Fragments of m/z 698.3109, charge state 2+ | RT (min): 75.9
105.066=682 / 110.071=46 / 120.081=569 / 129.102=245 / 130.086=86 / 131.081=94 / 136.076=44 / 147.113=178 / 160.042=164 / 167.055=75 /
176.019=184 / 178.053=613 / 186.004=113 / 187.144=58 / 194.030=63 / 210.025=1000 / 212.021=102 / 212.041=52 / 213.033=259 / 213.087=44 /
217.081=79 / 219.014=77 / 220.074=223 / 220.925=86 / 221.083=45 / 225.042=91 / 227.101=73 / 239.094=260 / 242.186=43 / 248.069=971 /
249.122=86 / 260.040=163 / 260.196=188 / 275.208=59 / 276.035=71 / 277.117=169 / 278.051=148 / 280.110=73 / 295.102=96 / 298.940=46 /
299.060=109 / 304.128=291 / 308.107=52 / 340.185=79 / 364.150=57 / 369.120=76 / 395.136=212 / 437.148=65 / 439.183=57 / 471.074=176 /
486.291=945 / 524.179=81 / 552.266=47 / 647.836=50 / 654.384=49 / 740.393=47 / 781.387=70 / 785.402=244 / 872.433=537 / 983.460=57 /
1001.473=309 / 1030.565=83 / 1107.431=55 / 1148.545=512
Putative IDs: {"SC[Carbamidomethyl]FESSPDPELK": "confident"}
Theoretical neutral mass: 1394.6024 Da
Precursor mass error: +3.5 ppm
Matched intensity: 52%
Backbone bonds with an ion: 7 of 11
Protein: Serine/arginine repetitive matrix protein 2 (SRRM2, Q9UQ35)
Protein positions: 871-882
Taxon: Homo sapiens
Measured neutral mass: 1394.607 Da
Peak identities: y1 at 147.113, y2 at 260.196, y4 at 486.291, y7 at 785.402, y8 at 872.433, y9 at 1001.473, y10 at 1148.545, b2 at 248.069, b3 at 395.136, b4 at 524.179, y1-H2O at 129.102, y1-NH3 at 130.086, y2-H2O at 242.186, y9-H2O at 983.460, a2 at 220.074, internal-PD at 213.087, internal-ES at 217.081, internal-PE at 227.101, internal-FE-CO at 249.122, internal-FE at 277.117, internal-C[Carbamidomethyl]F-CO at 280.110, internal-C[Carbamidomethyl]F at 308.107, internal-PEL at 340.185, internal-FES at 364.150, internal-C[Carbamidomethyl]FE at 437.148, internal-PDPE at 439.183, internal-PDPEL at 552.266, imm F at 120.081

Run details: Species in the dataset: Homo sapiens and Mus musculus. Proteolysis: trypsin. The data come from Q Exactive.